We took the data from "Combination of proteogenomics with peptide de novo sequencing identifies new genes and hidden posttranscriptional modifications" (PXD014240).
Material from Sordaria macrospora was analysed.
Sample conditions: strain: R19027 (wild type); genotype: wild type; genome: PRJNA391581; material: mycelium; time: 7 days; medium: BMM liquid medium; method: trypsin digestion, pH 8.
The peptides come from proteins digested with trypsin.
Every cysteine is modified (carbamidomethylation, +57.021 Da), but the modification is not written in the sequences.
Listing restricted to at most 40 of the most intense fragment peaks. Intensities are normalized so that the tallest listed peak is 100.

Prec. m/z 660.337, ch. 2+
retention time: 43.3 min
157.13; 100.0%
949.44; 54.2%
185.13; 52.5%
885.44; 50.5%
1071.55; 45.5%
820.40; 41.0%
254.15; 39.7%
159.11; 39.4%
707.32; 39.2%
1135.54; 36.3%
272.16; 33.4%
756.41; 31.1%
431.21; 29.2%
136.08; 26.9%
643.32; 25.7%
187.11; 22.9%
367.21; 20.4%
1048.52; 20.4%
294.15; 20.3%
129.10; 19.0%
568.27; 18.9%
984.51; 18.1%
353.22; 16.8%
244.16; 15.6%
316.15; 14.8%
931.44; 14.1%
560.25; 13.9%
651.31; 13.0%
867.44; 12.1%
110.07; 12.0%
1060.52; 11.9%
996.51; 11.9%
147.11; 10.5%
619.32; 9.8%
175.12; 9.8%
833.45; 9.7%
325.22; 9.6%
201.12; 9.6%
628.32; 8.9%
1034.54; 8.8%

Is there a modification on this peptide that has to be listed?
Yep: oxidation on M10.

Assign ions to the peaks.
y1 at 147.11 | y2 at 294.15 | y3 at 431.21 | y4 at 560.25 | y5 at 707.32 | y6 at 820.40 | y7 at 949.44 | y8 at 1048.52 | y9 at 1135.54 | y9 2+ at 568.27 | b2 at 185.13 | b3 at 272.16 | y1-H2O at 129.10 | y3-CH4SO at 367.21 | y5-CH4SO at 643.32 | y6-CH4SO at 756.41 | y7-CH4SO at 885.44 | y7-H2O at 931.44 | y8-CH4SO at 984.51 | y9-CH4SO at 1071.55 | b3-H2O at 254.15 | b4-H2O at 353.22 | a2 at 157.13 | a3 at 244.16 | internal SV-CO at 159.11 | internal SV at 187.11 | internal LS at 201.12 | internal SVE at 316.15 | Imm-H at 110.07

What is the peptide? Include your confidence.
ALSVELFEHM[+15.9949]K, 0.99

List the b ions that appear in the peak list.
b2 and b3.

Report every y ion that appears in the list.
y1, y2, y3, y4, y5, y6, y7, y8 and y9.

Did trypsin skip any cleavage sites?
Zero.

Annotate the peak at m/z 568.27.
The peak at m/z 568.27 belongs to y9 2+, i.e. the last 9 residues (SVELFEHMK), charge 2+.